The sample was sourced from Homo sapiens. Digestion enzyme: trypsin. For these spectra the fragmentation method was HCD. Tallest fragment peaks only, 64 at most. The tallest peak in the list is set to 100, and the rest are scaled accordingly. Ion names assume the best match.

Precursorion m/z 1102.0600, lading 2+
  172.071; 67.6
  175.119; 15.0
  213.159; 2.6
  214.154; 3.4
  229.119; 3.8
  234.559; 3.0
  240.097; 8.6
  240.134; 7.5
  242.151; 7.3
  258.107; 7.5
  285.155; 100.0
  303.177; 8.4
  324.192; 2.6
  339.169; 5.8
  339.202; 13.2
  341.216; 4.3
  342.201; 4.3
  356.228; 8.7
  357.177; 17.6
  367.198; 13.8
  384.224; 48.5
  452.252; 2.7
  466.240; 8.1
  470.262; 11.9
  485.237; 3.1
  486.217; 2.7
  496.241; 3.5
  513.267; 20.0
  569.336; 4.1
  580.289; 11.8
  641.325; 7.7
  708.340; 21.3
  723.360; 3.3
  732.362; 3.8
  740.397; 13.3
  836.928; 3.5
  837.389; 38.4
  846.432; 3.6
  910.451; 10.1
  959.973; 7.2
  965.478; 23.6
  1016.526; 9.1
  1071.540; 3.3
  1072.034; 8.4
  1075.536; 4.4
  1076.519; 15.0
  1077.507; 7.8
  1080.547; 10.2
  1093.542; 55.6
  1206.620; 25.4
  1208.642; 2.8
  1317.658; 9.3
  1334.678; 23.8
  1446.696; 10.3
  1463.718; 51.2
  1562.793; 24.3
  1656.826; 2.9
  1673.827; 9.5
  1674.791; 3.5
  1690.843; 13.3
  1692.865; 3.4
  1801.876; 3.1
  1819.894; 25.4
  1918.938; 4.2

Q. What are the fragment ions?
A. y(1) +R at 175.119, y(2) +Q at 303.177, y(3) +Y at 466.240, y(4) +N at 580.289, y(5) +Q at 708.340, y(6) +E at 837.389, y(7) +K at 965.478, y(8) +Q at 1093.542, y(9) +I at 1206.620, y(10) +Q at 1334.678, y(11) +E at 1463.718, y(11) 2+ at 732.362, y(12) +V at 1562.793, y(13) +Q at 1690.843, y(14) +E at 1819.894, y(14) 2+ at 910.451, y(16) 2+ +LV at 1016.526, b(1) +[Carbamyl]-Q at 172.071, b(2) +L at 285.155, b(3) +V at 384.224, b(4) +E at 513.267, b(5) +Q at 641.325, b(6) +V at 740.397, y(8)-H2O at 1075.536, y(8)-NH3 at 1076.519, y(10)-NH3 at 1317.658, y(11)-NH3 at 1446.696, y(13)-NH3 at 1673.827, y(13)-H2O 2+ at 836.928, y(14)-H2O at 1801.876, b(3)-NH3 at 367.198, b(4)-NH3 at 496.241, b(6)-NH3 at 723.360, a(3) at 356.228, internal LV at 213.159, internal QI-CO at 214.154, internal VE at 229.119, internal EQ-H2O at 240.097, internal QI at 242.151, internal EQ at 258.107, internal LVE-H2O at 324.192, internal VEQ-H2O at 339.169, internal LVE at 342.201, internal VEQ at 357.177, internal LVEQ at 470.262, internal QVEQ at 485.237, internal EQVE at 486.217

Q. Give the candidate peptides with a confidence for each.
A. [Carbamyl]-QLVEQVEQIQKEQNYQR (0.99)